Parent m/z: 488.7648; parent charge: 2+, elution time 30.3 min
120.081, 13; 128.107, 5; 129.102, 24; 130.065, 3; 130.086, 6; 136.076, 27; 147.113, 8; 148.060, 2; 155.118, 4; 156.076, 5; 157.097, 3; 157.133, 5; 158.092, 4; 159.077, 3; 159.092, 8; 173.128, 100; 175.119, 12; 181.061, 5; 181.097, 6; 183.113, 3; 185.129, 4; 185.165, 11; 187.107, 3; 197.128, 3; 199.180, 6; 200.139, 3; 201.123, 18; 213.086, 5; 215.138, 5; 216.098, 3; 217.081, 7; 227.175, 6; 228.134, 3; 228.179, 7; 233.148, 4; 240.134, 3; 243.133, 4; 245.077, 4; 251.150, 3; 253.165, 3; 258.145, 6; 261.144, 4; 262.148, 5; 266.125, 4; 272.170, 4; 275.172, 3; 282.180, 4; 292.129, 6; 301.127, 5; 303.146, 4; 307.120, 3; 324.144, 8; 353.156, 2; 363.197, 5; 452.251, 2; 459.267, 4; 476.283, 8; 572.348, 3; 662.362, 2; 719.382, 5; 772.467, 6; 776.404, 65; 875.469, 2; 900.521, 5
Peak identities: 173.13 a2; 776.40 y7; 129.10 internal VG-CO; 201.12 b2; 175.12 y1; 476.28 y4; 159.09 imm. W; 258.15 b3; 363.20 y3; 301.13 internal GGW; 719.38 y6; 158.09 y1-NH3; 240.13 b3-H2O; 157.10 internal VG; 183.11 b2-H2O; 875.47 y8; 662.36 y5
ID: TVGGWISTR (0.99)
Formula: C43H69N13O13
Mass error: +1.3 ppm
Intensity explained: 53%
Bond coverage: 7 of 8
From protein: Alkyldihydroxyacetonephosphate synthase, peroxisomal (Agps, Q8C0I1)
Location: 296-304
Taxon: Mus musculus
Termini: one end was not made by the enzyme
Residues whose order the peaks leave open: S7-T8

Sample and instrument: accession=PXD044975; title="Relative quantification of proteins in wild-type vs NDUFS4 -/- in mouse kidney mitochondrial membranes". This one is from Mus musculus. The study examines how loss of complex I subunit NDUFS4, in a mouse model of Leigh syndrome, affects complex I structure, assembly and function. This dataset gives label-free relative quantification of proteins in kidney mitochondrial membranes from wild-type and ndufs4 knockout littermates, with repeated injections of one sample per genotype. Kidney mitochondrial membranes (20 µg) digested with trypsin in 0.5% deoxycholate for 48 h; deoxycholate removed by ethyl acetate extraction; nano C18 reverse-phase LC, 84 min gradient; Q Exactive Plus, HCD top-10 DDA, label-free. Sample conditions: material: kidney mitochondrial membranes; genotype: wild type; health: healthy; time: age 4-5 weeks. enzyme=trypsin. How were the ions fragmented? By HCD.